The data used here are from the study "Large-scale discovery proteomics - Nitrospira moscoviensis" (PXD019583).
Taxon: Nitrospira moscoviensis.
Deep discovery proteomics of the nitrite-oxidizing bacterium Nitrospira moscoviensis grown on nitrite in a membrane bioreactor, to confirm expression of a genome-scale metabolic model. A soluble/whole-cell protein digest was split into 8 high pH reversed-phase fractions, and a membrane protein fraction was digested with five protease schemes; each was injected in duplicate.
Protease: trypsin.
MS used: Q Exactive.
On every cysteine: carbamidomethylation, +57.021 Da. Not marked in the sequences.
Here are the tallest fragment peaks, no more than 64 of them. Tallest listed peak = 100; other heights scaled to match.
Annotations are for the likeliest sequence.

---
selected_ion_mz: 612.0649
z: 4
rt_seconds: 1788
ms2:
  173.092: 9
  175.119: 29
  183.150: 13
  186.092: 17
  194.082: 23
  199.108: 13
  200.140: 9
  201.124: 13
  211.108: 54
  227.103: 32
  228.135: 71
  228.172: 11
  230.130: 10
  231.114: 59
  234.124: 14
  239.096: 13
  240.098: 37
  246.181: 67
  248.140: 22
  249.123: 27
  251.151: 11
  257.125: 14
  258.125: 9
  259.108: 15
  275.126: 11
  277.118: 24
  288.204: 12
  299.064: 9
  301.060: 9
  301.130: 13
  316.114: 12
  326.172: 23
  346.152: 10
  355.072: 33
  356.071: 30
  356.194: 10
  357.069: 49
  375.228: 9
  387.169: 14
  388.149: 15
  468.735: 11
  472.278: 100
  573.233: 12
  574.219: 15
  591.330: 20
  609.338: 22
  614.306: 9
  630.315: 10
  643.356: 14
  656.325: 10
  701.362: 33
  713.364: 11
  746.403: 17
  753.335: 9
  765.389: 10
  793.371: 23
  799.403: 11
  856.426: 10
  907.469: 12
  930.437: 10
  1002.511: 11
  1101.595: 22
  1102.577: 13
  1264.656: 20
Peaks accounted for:
mz,ion
246.18,y2 +VK
375.23,y3 +E
472.28,y4 +P
609.34,y5 +H
746.40,y6 +H
1002.51,y8 +QQ
1101.60,y9 +V
1264.66,y10 +Y
701.36,y11^2 +H
907.47,y15^2
228.14,b2 +VQ
356.19,b3 +Q
228.17,y2-H2O
591.33,y5-H2O
856.43,y7-H2O
211.11,b2-NH3
713.36,b12-H2O^2
200.14,a2
316.11,int(EAD)
326.17,int(PEV)
Best candidate: VQQFEADLLHYVQQHHPEVK (99%)
Modified residues: none | Molecular formula: C111H165N31O32 | Theoretical neutral mass: 2444.2237 Da | Bonds covered: 12 of 19 | From protein: ATP synthase subunit alpha (atpA, A0A0K2G725) | Residues: 453-472 | Measured neutral mass: 2444.230 Da